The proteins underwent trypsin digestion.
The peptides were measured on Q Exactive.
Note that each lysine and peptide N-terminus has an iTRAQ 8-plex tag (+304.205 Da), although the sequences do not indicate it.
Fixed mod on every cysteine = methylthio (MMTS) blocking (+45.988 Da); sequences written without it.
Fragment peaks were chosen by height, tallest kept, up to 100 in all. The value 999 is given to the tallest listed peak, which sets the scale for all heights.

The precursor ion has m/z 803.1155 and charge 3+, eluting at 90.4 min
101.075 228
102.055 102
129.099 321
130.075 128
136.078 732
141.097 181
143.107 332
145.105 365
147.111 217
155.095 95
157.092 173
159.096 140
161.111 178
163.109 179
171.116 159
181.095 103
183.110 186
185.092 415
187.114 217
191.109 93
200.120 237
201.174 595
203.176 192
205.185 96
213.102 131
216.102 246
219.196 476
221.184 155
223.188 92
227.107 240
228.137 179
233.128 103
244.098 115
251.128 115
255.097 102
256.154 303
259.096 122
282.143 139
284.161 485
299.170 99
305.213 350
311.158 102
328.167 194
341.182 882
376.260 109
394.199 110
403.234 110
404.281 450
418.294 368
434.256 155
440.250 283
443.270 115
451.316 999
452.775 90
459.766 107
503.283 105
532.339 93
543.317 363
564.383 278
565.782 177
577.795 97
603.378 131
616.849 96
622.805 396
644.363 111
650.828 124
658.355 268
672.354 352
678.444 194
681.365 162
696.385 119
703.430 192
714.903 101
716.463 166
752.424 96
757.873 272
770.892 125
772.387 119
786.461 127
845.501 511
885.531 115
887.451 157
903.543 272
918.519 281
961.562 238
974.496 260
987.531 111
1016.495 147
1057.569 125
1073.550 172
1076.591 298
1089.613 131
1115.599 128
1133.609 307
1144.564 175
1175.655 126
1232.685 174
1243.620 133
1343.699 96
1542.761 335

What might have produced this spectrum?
{"VGQSEISQVVDGPENIK": "98%"}

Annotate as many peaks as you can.
451.316 = y1, 404.281 = b1, 305.213 = tag ion, 1133.609 = b8, 1076.591 = y7, 918.519 = b6, 961.562 = y6, 678.444 = y3, 1232.685 = b9, 1115.599 = b8-18, 1175.655 = y8, 102.055 = imm(E), 452.775 = y5^2

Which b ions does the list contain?
b1, b6, b8 and b9.

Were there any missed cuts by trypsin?
Missed cleavages: none.

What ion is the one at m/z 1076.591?
m/z 1076.591 is identified as y7, representing the last 7 residues (DGPENIK), charge 1+.